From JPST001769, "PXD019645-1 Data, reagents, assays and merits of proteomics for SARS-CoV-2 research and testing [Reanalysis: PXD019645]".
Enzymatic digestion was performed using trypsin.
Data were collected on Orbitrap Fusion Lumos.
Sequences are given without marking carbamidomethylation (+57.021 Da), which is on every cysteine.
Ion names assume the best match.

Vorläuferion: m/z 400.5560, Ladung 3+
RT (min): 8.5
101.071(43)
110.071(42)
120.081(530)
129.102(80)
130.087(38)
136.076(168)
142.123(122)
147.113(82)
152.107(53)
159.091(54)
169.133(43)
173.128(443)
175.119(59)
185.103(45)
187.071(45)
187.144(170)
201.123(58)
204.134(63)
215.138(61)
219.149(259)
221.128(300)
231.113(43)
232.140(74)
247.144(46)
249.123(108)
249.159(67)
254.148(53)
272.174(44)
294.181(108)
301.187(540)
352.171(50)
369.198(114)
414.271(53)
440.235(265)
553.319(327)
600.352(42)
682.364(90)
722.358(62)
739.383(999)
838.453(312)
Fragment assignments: 175.119: y1 +R | 232.140: y2 +G | 369.198: y3 +H | 185.103: y3²⁺ | 440.235: y4 +A | 553.319: y5 +L | 682.364: y6 +E | 739.383: y7 +G | 838.453: y8 +V | 215.138: b2 +LT | 352.171: y3-NH3 | 722.358: y7-NH3 | 187.144: a2 | 187.071: int(GE) | 219.149: int(FV-CO) | 221.128: int(TF-CO) | 231.113: int(TF-H2O) | 247.144: int(FV) | 249.123: int(TF) | 110.071: immonium H | 120.081: immonium F
Best candidate: LTFVGELAHGR
Assignment confidence: secure, 99%
Elemental formula: C54H86N16O15 | Theoretical neutral mass: 1198.6459 Da | Error: +0.3 ppm | Intensity explained: 65% | Backbone bonds with an ion: 9 of 10 | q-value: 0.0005 | Neutral mass: 1198.646 Da